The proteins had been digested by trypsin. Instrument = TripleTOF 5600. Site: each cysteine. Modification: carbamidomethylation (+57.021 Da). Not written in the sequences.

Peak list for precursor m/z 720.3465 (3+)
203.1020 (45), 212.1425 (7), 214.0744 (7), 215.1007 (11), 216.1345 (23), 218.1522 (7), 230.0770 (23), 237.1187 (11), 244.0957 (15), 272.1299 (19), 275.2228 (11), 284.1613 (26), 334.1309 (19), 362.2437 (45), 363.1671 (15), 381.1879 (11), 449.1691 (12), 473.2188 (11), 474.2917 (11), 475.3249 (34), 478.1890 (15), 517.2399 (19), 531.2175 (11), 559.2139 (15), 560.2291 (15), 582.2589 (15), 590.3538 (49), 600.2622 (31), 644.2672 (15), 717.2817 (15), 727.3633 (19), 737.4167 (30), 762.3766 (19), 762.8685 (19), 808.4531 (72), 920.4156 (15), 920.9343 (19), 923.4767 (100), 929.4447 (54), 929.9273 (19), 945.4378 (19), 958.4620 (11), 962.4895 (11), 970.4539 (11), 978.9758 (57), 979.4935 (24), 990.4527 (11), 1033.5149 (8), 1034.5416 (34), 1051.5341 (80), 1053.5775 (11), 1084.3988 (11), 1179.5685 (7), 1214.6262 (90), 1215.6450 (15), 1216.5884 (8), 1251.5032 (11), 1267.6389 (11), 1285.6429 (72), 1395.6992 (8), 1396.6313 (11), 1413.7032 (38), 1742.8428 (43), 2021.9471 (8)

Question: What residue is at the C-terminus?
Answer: Lysine (K)

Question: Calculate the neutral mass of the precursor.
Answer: 2158.018 Da, where the mass equals 3 times (m/z − 1.00728).

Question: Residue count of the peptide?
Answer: Length: 19 residues.

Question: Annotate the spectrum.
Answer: 362.2437: y3 | 475.3249: y4 | 590.3538: y5 | 737.4167: y6 | 808.4531: y7 | 923.4767: y8 | 1051.5341: y9 | 1214.6262: y10 | 1285.6429: y11 | 1413.7032: y12 | 1742.8428: y15 | 929.4447: y16++ | 978.9758: y17++ | 203.1020: b2 | 945.4378: b9 | 1033.5149: y9-H2O | 1267.6389: y11-H2O | 1395.6992: y12-H2O | 762.3766: y13-H2O++ | 762.8685: y13-NH3++ | 920.4156: y16-H2O++ | 920.9343: y16-NH3++ | 970.4539: y17-NH3++ | 284.1613: b3-H2O | 600.2622: b6-H2O | 216.1345: int(SK) | 230.0770: int(DN) | 244.0957: int(QD) | 363.1671: int(QAY) | 449.1691: int(DAFD)

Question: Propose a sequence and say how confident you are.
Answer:
  TTVDNSQQAYQDAFDISKK: 99%

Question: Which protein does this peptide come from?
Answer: 14-3-3 protein beta/alpha-2 (Q6UFZ8), residues 140 to 158 (other genes whose proteins hold it: 3).

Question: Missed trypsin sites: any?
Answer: Cleavage did not occur after K18; the total is 1.

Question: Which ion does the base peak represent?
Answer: m/z 923.4767, ion y8, the last 8 residues (DAFDISKK), charge 1+.